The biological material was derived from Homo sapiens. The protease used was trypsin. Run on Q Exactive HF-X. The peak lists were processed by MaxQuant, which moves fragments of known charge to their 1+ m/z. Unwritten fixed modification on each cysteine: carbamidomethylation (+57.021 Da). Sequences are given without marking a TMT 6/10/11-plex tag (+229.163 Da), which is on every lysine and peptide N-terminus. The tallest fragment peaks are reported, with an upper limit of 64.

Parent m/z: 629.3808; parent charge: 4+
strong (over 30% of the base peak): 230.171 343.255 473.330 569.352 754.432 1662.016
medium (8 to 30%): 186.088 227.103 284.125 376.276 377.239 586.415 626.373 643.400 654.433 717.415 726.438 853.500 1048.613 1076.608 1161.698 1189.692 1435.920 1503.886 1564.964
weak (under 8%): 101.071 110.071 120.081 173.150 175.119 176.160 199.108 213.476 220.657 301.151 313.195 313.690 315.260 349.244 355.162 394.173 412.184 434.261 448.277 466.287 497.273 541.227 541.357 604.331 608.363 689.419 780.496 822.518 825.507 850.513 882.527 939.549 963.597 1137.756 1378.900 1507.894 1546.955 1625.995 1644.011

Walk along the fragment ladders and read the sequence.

Given a precursor m/z of 629.3808 and a charge of 4+, the neutral mass equals 2513.494 Da.

Starting from water plus a proton (19.018), the y series reads from the C-terminus:
y1 376.276: +357.258 = K(+229.16)
y2 473.330: +97.054 = P
y3 586.415: +113.085 = L/I
y5 780.496: +194.081 = possibly G + H
y6 1137.756: +357.260 = K(+229.16)
y? 1378.900: +241.144 = possibly L/I + Q
y? 1435.920: +57.020 = G
y? 1564.964: +129.044 = E
y? 1662.016: +97.052 = P
The gap from the last y ion to the whole peptide (MH+) is 852.49, which corresponds to a gap of unknown composition

b ions in order from the N-terminus, measured from a proton (1.007):
b1 343.255: +342.248 = L/I with the terminal +229.16
b3 569.352: +226.097 = possibly E + P
b4 626.373: +57.021 = G
b5 754.432: +128.059 = Q
b6 853.500: +99.068 = V

Reading, N- to C-terminus: L[226.097]GQVPEG[241.144]K[194.081]LPK (unresolved stretches are given as masses). L is written for L/I.

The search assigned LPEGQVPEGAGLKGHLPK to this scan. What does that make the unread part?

226.097 Da is PE, whose residues add up to 226.095.
241.144 Da is AGL, whose residues add up to 241.143.
194.081 Da is GH, whose residues add up to 194.080.
The whole peptide comes to 2513.494 Da, against 2513.494 measured.

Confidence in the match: firm, 99%
Labelled peaks:
* 101.071 = imm(Q)
* 110.071 = imm(H)
* 186.088 = GQ internal
* 199.108 = PE-CO internal
* 227.103 = PE internal
* 230.171 = cleaved tag
* 284.125 = PEG internal
* 315.260 = a1
* 343.255 = b1
* 355.162 = PEGA internal
* 376.276 = y1
* 412.184 = PEGQ internal
* 473.330 = y2
* 541.357 = a3
* 569.352 = b3
* 586.415 = y3
* 608.363 = b4-H2O
* 626.373 = b4
* 654.433 = y8²⁺
* 726.438 = a5
* 754.432 = b5
* 780.496 = y5
* 825.507 = a6
* 853.500 = b6
* 1137.756 = y6
* 1378.900 = y9
* 1435.920 = y10
* 1546.955 = y11-H2O
* 1564.964 = y11
* 1644.011 = y12-H2O
* 1662.016 = y12